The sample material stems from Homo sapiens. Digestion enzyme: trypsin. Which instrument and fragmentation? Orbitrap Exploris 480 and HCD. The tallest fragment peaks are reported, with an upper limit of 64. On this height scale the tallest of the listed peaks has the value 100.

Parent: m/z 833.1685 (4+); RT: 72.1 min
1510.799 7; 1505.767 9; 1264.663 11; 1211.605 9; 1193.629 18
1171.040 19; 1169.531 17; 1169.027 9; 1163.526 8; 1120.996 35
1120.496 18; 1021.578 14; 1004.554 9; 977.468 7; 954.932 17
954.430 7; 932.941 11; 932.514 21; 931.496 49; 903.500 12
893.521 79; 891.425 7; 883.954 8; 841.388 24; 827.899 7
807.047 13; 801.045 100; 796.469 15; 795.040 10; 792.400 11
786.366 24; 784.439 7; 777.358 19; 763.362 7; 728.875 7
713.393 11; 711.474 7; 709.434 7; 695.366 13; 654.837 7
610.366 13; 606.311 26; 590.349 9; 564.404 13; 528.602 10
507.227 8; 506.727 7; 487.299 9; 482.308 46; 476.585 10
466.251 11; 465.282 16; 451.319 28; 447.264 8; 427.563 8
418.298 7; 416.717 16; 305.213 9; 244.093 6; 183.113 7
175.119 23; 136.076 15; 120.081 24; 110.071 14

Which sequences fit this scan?
- (+304.21)-FGGEHVPNS(+79.97)PFQVTALAGDQPSVQPPLR, probability 99%

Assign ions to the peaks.
110.071 imm. H | 120.081 imm. F | 175.119 y1 | 244.093 internal DQ | 305.213 whole tag | 416.717 b5^2+ | 447.264 y8^2+ | 465.282 y4-NH3 | 466.251 b6^2+ | 482.308 y4 | 606.311 b9-H3PO4^2+ | 610.366 y5 | 654.837 b10-H3PO4^2+ | 695.366 b4 | 709.434 y6 | 777.358 b11^2+ | 792.400 b12-H3PO4^2+ | 796.469 y7 | 841.388 b12^2+ | 893.521 y8 | 903.500 a6 | 931.496 b6 | 932.941 b14-NH3^2+ | 1004.554 y9-NH3 | 1021.578 y9 | 1193.629 y11 | 1211.605 b9-H3PO4 | 1264.663 y12

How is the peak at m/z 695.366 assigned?
The peak at m/z 695.366 is the ion b4, which here means the first 4 residues (FGGE), charge 1+.

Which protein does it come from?
Filamin-A (FLNA, P21333), residues 1726 to 1753.